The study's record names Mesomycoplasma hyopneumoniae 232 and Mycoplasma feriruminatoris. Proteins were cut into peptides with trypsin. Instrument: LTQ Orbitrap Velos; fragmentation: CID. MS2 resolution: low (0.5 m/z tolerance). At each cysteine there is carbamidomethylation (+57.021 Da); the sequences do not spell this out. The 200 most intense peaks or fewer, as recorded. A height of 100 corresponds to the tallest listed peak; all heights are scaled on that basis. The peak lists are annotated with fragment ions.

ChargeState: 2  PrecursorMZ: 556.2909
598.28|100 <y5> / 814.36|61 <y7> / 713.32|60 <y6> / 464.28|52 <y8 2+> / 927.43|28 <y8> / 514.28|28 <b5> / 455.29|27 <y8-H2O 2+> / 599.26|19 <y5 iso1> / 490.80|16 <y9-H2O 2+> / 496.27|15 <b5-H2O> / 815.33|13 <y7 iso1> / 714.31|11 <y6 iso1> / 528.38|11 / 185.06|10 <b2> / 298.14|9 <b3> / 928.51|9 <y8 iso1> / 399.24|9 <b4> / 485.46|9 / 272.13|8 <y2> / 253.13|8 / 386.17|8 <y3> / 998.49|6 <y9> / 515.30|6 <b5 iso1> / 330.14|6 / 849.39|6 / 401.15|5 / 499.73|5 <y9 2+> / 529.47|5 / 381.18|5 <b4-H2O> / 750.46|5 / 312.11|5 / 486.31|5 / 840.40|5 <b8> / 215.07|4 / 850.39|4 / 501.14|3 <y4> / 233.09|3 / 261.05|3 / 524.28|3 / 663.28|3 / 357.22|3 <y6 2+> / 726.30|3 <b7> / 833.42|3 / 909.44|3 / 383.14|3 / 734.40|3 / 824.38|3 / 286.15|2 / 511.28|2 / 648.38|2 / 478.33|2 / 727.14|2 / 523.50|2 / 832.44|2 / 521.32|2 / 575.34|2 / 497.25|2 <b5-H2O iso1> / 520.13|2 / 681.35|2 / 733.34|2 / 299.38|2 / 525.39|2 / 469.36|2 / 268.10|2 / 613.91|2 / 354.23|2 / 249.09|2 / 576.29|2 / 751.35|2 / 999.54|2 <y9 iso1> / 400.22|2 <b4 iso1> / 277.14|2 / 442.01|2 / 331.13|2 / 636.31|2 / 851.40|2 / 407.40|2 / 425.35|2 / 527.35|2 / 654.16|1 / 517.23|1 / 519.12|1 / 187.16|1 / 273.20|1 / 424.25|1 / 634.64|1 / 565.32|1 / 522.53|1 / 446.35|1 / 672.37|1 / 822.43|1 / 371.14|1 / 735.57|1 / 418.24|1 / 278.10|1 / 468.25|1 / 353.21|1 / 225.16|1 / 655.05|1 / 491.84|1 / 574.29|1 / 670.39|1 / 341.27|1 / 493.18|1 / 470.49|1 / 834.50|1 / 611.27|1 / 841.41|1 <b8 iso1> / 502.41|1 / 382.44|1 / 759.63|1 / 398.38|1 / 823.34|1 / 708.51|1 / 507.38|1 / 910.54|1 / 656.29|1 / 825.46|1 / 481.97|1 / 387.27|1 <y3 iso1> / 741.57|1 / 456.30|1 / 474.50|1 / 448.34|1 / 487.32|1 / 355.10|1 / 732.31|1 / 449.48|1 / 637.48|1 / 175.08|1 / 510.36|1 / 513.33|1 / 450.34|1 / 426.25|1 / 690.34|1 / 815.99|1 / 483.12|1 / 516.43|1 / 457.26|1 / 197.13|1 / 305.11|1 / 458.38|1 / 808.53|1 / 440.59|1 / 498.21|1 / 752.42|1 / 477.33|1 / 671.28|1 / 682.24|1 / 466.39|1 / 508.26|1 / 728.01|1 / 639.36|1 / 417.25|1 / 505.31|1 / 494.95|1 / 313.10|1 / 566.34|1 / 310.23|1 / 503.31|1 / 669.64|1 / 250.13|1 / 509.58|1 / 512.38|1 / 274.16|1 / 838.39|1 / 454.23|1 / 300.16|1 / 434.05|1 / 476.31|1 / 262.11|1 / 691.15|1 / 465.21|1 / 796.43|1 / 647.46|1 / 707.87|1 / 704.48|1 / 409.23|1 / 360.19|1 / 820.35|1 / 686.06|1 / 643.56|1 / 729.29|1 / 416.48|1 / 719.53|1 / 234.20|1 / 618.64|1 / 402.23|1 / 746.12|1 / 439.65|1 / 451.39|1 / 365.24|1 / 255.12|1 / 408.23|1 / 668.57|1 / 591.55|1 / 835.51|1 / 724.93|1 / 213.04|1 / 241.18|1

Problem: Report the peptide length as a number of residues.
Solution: Its length is 10 residues.

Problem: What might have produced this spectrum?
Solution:
* IALTDPDNPR, 0.99

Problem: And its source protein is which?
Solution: 46 kDa surface antigen (p46, P0C0J7, Mesomycoplasma hyopneumoniae), residues 57 to 66.

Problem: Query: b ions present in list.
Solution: b2, b3, b4, b5, b7 and b8.